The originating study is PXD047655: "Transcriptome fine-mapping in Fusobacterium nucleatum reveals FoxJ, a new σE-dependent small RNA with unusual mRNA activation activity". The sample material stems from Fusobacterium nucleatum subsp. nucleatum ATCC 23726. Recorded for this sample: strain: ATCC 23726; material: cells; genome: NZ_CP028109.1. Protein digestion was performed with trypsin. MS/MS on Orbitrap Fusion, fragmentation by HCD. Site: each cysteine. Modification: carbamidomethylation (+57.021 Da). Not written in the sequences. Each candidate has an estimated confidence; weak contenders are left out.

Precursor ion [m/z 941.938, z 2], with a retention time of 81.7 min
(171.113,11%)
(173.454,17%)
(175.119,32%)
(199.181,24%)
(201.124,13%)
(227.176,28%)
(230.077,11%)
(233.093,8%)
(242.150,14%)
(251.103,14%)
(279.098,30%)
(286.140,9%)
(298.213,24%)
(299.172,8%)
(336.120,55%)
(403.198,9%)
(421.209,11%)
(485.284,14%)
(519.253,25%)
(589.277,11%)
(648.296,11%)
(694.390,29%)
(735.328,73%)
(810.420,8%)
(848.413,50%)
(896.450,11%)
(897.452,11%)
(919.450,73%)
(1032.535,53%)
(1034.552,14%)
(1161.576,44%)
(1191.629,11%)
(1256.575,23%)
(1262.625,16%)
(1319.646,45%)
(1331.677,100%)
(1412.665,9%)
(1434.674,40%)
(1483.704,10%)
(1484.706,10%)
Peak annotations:
171.113,internal GL
175.119,y1
201.124,internal IS
251.103,a2
279.098,b2
286.140,internal DGL
298.213,internal LAI
336.120,b3
519.253,y4
648.296,y5
735.328,y6
848.413,y7
919.450,y8
1032.535,y9
1161.576,y10
1262.625,y11
1319.646,y12
1434.674,y13
Peptide matches:
  YDGLN[Deamidated]GTELAISESQER: 99%
PTMs: deamidation on N5
Bond coverage: 13 of 16
Precursor neutral mass: 1881.861 Da
Order taken from the database: Y1-D2, S14-E16